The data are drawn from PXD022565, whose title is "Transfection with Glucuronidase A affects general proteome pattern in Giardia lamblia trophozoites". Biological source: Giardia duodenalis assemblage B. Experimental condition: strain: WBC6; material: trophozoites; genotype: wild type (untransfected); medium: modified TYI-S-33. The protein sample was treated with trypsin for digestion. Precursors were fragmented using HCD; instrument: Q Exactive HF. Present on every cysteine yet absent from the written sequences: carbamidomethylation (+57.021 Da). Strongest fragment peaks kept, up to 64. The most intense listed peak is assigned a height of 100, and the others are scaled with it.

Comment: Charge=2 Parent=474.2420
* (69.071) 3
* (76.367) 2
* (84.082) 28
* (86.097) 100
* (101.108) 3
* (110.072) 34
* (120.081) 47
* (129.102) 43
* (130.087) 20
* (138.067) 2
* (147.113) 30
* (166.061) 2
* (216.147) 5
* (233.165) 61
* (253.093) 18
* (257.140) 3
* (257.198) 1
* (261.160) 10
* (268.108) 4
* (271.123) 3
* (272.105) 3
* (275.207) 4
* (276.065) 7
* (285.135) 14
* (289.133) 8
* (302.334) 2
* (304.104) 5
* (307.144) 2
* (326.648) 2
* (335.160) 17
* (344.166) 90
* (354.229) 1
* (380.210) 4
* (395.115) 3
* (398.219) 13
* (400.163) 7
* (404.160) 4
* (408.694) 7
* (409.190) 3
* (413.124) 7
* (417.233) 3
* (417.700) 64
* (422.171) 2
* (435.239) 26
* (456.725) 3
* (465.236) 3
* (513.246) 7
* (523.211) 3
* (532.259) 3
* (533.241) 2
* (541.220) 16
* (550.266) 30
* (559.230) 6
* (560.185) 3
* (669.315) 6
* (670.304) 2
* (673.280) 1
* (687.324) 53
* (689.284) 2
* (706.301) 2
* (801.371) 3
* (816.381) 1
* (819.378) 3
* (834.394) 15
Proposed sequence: IFHDCKK (confidence 99%)
Modifications: only the fixed ones | Molecular formula: C42H66N12O11S | Error: -0.0 ppm | Matched intensity: 93% | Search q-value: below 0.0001 | Species: Giardia duodenalis | Precursor neutral mass: 946.469 Da
Assignments:
ion	m/z
imm K-NH3	84.08
imm L/I	86.10
imm K	101.11
imm H	110.07
imm F	120.08
y1-H2O	129.10
y1-NH3	130.09
y1	147.11
a2	233.17
int. HD	253.09
int. FH-CO	257.14
y2-H2O	257.20
b2	261.16
y2	275.21
int. DC	276.07
int. FH	285.14
int. CK	289.13
y5-H2O²⁺	335.16
y5²⁺	344.17
b3-H2O	380.21
b3	398.22
int. FHD	400.16
int. DCK	404.16
y6-H2O²⁺	408.69
y6-NH3²⁺	409.19
int. HDC	413.12
y6²⁺	417.70
y3	435.24
precursor-H2O²⁺	465.24
b4	513.25
y4-H2O	532.26
y4-NH3	533.24
int. HDCK	541.22
y4	550.27
y5-H2O	669.32
y5-NH3	670.30
b5	673.28
y5	687.32
b6	801.37
y6-H2O	816.38
y6	834.39